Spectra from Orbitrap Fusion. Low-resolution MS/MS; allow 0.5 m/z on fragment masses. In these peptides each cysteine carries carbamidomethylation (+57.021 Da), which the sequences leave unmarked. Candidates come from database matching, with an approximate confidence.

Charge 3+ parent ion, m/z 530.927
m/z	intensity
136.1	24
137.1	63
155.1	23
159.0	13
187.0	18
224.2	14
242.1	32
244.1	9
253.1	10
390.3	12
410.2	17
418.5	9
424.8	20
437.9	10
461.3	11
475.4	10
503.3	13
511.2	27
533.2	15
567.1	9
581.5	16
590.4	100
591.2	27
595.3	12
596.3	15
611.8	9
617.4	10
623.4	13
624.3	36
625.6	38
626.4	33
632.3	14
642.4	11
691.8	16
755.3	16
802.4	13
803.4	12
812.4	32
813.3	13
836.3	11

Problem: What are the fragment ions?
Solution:
155.1 → y1 +K[+8.0142]
242.1 → y2 +S
642.4 → y6
390.3 → y7(2+) +H
836.3 → y8 +G
418.5 → y8(2+)
410.2 → b3 +R[+10.0083]QD
511.2 → b4 +T
624.3 → b5 +L
755.3 → b6 +M
812.4 → b7 +G
533.2 → b9(2+) +HD
590.4 → b10(2+) +D
625.6 → b11(2+) +A
137.1 → y1-18
224.2 → y2-18
581.5 → b10-18(2+)
596.3 → a5
475.4 → b8(2+) or y9-18(2+)
813.3 → b7+i

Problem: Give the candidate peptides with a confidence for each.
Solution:
1. R[+10.0083]QDTLMGHDDAVSK[+8.0142] (high)

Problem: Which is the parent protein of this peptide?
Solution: Protein FAN (NSMAF, Q92636), residues 706 to 719.

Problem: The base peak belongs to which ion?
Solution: The ion b10(2+) accounts for m/z 590.4: the first 10 residues (RQDTLMGHDD), charge 2+.